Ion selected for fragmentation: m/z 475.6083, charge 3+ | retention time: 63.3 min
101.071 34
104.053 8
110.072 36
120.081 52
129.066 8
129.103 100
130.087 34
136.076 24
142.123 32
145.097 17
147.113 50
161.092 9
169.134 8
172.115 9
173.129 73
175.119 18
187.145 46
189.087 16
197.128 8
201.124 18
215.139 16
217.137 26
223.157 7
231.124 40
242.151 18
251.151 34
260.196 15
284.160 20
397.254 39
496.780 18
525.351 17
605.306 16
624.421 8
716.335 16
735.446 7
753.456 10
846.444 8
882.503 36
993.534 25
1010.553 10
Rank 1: ITSLQEEVKHLK
P(correct): 99%
Modified residues: none
Chemical formula: C63H109N17O20
Error: -0.3 ppm
Intensity explained: 71%
Marked peaks:
101.071 34 Imm-Q
104.053 8 n/a
110.072 36 Imm-H
120.081 52 n/a
129.066 8 n/a
129.103 100 y1-H2O
130.087 34 y1-NH3
136.076 24 n/a
142.123 32 n/a
145.097 17 n/a
147.113 50 y1
161.092 9 internal TS-CO
169.134 8 n/a
172.115 9 n/a
173.129 73 internal SL-CO
175.119 18 n/a
187.145 46 a2
189.087 16 internal TS
197.128 8 b2-H2O
201.124 18 internal SL
215.139 16 b2
217.137 26 n/a
223.157 7 internal HL-CO
231.124 40 n/a
242.151 18 internal LQ
251.151 34 internal HL
260.196 15 y2
284.160 20 b3-H2O
397.254 39 y3
496.780 18 y8-H2O^2
525.351 17 y4
605.306 16 n/a
624.421 8 y5
716.335 16 n/a
735.446 7 y6-H2O
753.456 10 y6
846.444 8 n/a
882.503 36 y7
993.534 25 y8-NH3
1010.553 10 y8

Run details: Sample organism: Homo sapiens. Sample conditions: material: peripheral blood mononuclear cells; treatment: untreated control; extract: cytoplasmic proteins; method: LC-MS/MS, Q Exactive. The peptides come from proteins digested with trypsin. MS2 fragmentation method: HCD.